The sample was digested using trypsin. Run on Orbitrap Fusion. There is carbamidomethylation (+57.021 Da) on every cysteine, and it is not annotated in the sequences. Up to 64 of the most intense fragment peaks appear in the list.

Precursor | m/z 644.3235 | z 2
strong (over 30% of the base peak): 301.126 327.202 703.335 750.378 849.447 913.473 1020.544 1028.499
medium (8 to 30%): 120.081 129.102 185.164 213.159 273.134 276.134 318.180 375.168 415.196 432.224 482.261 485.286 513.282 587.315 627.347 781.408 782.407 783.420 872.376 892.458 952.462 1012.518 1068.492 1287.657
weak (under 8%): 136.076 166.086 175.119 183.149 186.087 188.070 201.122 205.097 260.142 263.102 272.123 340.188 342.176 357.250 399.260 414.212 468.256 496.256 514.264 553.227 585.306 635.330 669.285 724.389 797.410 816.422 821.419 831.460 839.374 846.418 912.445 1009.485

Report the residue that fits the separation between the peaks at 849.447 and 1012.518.
The interval measures 163.071 and matches tyrosine (Y), residue mass 163.063.

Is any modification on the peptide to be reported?
The answer is no.

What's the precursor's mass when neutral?
1286.632 Da [(m/z − 1.00728) × 2].

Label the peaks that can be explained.
750.378: y6 | 849.447: y7 | 587.315: y5 | 120.081: F immonium | 1012.518: y8 | 276.134: b3 | 175.119: y1 | 136.076: Y immonium

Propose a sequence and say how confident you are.
1. GAFYVYPSVER 95%
Another precursor seems to contribute: MKDPLPAGTSDR/2 at m/z 644.32, with 260.142: b2 | 375.168: b3 | 585.306: b5 | 703.335: y7 | 816.422: y8 | 913.473: y9 | 1028.499: y10